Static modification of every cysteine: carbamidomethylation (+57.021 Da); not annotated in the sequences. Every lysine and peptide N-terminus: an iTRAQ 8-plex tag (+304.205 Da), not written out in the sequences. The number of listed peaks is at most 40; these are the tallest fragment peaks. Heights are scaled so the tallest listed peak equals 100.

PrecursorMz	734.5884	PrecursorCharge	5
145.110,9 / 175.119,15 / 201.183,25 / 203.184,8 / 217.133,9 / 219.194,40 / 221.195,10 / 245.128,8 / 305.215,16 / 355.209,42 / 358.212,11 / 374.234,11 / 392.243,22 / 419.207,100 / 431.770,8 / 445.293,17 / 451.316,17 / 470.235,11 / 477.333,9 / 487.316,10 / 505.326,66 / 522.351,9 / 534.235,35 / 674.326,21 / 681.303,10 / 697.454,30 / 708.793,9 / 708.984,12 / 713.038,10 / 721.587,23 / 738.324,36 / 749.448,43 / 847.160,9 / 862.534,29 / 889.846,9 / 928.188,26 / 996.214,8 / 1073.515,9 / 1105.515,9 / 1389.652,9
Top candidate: unidentified
Observed mass: 3667.906 Da

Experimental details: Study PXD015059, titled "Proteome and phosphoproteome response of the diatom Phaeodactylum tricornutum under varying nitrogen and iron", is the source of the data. Biological source: Phaeodactylum tricornutum. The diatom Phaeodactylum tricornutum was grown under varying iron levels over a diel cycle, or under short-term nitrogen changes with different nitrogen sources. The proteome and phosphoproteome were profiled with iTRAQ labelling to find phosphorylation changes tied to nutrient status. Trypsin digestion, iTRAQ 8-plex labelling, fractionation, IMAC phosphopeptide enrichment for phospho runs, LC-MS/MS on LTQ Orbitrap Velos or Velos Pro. Experimental condition: material: cells; fraction: fraction 1. Run on LTQ Orbitrap Velos.